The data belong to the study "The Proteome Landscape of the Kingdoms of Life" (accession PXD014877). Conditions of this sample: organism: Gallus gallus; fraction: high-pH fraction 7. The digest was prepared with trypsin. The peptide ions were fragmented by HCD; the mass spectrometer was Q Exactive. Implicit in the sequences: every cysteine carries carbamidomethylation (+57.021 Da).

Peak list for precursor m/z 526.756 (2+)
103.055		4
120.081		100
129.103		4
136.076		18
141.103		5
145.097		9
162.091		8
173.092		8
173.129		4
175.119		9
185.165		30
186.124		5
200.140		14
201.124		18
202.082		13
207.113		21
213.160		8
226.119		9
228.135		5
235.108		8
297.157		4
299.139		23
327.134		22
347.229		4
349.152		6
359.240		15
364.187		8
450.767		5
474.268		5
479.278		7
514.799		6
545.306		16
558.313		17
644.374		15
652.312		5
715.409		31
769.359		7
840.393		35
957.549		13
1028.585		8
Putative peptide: TAVEWFDGK (fairly high)
Modifications: none | Bonds covered: 2 of 8 | Precursor neutral mass: 1051.497 Da
Annotation: 120.081: Imm-F | 129.103: y1-H2O | 145.097: a2 | 173.092: b2 | 186.124: y2-H2O | 652.312: y5